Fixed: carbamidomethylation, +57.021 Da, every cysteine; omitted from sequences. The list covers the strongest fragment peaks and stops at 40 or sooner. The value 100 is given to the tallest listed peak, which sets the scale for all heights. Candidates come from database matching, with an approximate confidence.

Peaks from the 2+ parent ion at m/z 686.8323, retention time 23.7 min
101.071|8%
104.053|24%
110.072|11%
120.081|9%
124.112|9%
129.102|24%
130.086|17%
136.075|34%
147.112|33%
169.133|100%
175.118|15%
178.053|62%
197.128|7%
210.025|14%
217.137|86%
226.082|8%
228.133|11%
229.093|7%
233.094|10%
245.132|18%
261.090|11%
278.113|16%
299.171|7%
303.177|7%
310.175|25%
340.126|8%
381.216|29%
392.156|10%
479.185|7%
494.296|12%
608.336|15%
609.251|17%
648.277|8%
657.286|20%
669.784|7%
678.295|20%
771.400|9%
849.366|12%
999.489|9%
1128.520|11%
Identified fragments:
y1 147.112
y2 310.175
y3 381.216
y4 494.296
y5 608.336
y6 771.400
y8 999.489
y9 1128.520
b2 245.132
y1-H2O 129.102
y1-NH3 130.086
a2 217.137
int. NI 228.133
int. NN 229.093
int. ME-CO 233.094
int. ME 261.090
int. NY 278.113
int. NIA 299.171
int. NNY 392.156
immonium M 104.053
immonium Y 136.075
Best hit: IMENNYNIAYK
Estimated confidence: confident
Modifications: none | Elemental formula: C61H93N15O19S | Calculated mass: 1371.6493 Da | Precursor mass error: +0.6 ppm | Bond coverage: 8 of 10 | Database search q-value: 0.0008 | Neutral mass: 1371.650 Da | Order not shown by the fragments: I1-M2

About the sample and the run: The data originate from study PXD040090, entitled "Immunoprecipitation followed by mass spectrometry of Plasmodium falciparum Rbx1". Species sampled: Plasmodium falciparum 3D7. Interaction partners of the Plasmodium falciparum RING-box protein Rbx1 were identified by Myc-Trap immunoprecipitation from parasites episomally expressing myc-tagged PfRbx1. Wild type D10 parasites processed the same way served as the control, with three experiments each. Parasite lysates (NP-40) immunoprecipitated with Myc-Trap beads; eluates stacked on SDS-PAGE, in-gel trypsin digestion; LC-MS/MS on Q Exactive HF with HCD fragmentation. Conditions of this sample: treatment: Myc-Trap immunoprecipitation; extract: anti-Myc immunoprecipitate eluate. Enzyme used for proteolysis: trypsin. Spectra from Q Exactive HF, fragmentation method HCD.